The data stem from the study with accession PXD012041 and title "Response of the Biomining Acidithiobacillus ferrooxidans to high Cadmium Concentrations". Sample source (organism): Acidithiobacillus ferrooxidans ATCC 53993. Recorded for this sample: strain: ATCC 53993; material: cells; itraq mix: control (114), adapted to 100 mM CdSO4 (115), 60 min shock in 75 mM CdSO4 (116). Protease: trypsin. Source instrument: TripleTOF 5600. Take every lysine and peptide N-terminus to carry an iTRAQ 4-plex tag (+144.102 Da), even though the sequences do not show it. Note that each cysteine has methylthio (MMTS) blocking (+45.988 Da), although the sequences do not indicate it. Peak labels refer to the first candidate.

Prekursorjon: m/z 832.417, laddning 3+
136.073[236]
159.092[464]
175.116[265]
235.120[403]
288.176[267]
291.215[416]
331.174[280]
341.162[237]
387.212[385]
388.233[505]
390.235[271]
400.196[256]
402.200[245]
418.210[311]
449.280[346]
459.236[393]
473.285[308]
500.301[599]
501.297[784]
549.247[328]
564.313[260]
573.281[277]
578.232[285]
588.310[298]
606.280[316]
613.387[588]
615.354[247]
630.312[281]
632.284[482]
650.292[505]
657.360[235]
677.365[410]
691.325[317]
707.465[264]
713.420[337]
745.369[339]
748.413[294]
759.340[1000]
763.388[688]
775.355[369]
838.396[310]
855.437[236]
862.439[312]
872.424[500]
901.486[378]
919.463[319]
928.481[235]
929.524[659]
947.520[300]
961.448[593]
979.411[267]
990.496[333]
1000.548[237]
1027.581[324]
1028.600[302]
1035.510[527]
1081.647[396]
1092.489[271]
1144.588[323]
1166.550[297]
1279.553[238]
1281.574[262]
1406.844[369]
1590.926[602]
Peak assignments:
- 159.092: Imm-W
- 291.215: y1
- 331.174: b2
- 449.280: y3
- 459.236: b3
- 564.313: y4
- 573.281: b4
- 759.340: b6
- 872.424: b7
- 929.524: y8-18
- 947.520: y8
- 1028.600: y9-18
- 1166.550: b9
What it could be: {"ADQNGEIYMWPVAQALDSAK": "99%"}
Formula: C105[13C]6H171N27[15N]2O34S; Theoretical neutral mass: 2494.2406 Da; Source protein: Cytochrome C552 (DN052_11970, A0A2W1K3C0); Taxon: Acidithiobacillus ferrooxidans; Order taken from the database: A1-D2, G5-E6, Y8-M9, W10-V12, A13-L16, S18-A19